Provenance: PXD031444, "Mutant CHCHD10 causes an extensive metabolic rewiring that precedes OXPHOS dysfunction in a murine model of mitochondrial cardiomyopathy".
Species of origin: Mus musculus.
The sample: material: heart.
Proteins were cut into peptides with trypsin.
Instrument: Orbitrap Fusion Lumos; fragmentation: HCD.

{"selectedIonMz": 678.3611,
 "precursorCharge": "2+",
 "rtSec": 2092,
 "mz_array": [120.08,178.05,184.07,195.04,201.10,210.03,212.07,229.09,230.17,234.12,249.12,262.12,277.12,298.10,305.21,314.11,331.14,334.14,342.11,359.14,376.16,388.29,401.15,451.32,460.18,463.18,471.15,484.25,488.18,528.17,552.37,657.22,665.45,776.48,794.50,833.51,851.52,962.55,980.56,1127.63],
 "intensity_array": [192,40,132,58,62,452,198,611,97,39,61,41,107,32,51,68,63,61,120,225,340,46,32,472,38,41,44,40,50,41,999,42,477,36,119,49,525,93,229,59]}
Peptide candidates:
#1 NNFEGEITK[TMTpro]	99%
Formula: C53[13C]7H95N13[15N]2O20
Monoisotopic mass: 1354.7053 Da
Mass error: +1.7 ppm
Share of listed intensity explained: 79%
Backbone bonds with an ion: 7 of 8
From protein: Protein disulfide-isomerase (P4hb, P09103)
Protein positions: 216-224
Species: Mus musculus
Neutral mass: 1354.708 Da
Order taken from the database: none
Fragment matches: 451.32 (y1); 552.37 (y2); 665.45 (y3); 794.50 (y4); 851.52 (y5); 980.56 (y6); 1127.63 (y7); 229.09 (b2); 376.16 (b3); 776.48 (y4-H2O); 833.51 (y5-H2O); 962.55 (y6-H2O); 212.07 (b2-NH3); 359.14 (b3-NH3); 488.18 (b4-NH3); 201.10 (a2); 234.12 (int. NF-CO); 249.12 (int. FE-CO); 262.12 (int. NF); 277.12 (int. FE); 334.14 (int. FEG); 463.18 (int. FEGE); 120.08 (Imm-F); 305.21 (whole tag)